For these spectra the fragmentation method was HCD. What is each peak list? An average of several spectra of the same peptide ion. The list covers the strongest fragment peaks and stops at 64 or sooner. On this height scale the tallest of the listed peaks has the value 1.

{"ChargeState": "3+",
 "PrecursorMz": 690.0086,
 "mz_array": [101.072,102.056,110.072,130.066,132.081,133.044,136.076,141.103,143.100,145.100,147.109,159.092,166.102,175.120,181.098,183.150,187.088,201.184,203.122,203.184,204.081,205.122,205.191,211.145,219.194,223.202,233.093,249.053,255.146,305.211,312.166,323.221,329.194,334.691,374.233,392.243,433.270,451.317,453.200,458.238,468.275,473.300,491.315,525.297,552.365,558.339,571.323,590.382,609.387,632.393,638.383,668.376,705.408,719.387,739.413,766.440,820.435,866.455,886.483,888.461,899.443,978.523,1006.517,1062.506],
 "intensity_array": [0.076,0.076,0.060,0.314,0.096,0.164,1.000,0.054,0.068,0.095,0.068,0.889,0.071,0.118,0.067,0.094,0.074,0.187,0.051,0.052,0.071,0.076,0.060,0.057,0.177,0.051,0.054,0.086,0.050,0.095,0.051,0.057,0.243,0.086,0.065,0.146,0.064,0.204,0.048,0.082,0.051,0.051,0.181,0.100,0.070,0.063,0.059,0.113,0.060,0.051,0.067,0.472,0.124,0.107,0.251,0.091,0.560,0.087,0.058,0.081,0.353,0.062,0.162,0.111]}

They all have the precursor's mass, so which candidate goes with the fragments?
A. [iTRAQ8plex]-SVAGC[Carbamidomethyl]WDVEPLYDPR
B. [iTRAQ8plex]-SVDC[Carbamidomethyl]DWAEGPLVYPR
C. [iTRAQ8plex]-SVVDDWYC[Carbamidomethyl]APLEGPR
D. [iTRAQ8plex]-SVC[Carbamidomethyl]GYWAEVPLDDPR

Chosen: C ([iTRAQ8plex]-SVVDDWYC[Carbamidomethyl]APLEGPR). How many b and y ions does each candidate match? 3 for A, 3 for B, 15 for C and 3 for D.

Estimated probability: 0.99
Peaks accounted for: 175.120 is y1, 329.194 is y3, 458.238 is y4, 571.323 is y5, 668.376 is y6, 334.691 is y6²⁺, 739.413 is y7, 899.443 is y8, 1062.506 is y9, 392.243 is b1, 491.315 is b2, 590.382 is b3, 705.408 is b4, 820.435 is b5, 1006.517 is b6, 255.146 is y2-NH3, 312.166 is y3-NH3, 473.300 is b2-H2O, 978.523 is a6, 183.150 is internal-PL-CO, 211.145 is internal-PL, 102.056 is E immonium, 133.044 is C(cam) immonium, 136.076 is Y immonium, 159.092 is W immonium, 305.211 is intact tag